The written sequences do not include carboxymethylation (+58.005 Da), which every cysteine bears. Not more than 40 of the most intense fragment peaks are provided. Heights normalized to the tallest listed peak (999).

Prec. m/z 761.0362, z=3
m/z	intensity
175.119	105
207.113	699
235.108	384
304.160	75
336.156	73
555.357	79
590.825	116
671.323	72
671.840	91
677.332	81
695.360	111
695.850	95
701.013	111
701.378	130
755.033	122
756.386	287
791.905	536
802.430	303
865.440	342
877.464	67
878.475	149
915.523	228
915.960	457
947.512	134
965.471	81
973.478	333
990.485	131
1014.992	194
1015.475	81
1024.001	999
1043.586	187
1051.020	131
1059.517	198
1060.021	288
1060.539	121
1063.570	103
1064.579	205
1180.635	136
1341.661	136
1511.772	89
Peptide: YATDTFAGLCHQLTNALVER, 0.99
PTMs: only the fixed ones
Molecular formula: C99H153N27O33S
Cleavages seen: 13 of 19
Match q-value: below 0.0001
Fragment annotation: 175.119 (y(1) +R), 304.160 (y(2) +E), 915.523 (y(8)), 1043.586 (y(9) +Q), 1180.635 (y(10) +H), 590.825 (y(10)²⁺), 1341.661 (y(11) +C), 671.323 (y(11)²⁺), 1511.772 (y(13) +GL), 756.386 (y(13)²⁺), 791.905 (y(14)²⁺ +A), 865.440 (y(15)²⁺ +F), 915.960 (y(16)²⁺ +T), 973.478 (y(17)²⁺ +D), 1024.001 (y(18)²⁺ +T), 1059.517 (y(19)²⁺ +A), 235.108 (b(2) +YA), 336.156 (b(3) +T), 1014.992 (y(18)-H2O²⁺), 1015.475 (y(18)-NH3²⁺), 207.113 (a(2)), 755.033 (parent-H2O³⁺), 1060.021 (y(19)²⁺ 13C)

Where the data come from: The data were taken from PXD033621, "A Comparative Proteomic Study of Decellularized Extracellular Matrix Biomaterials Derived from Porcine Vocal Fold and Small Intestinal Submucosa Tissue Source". The sample under study is from Sus scrofa. The sample: material: vocal fold; treatment: decellularized. Digestion protease: trypsin. Recorded on Orbitrap Fusion.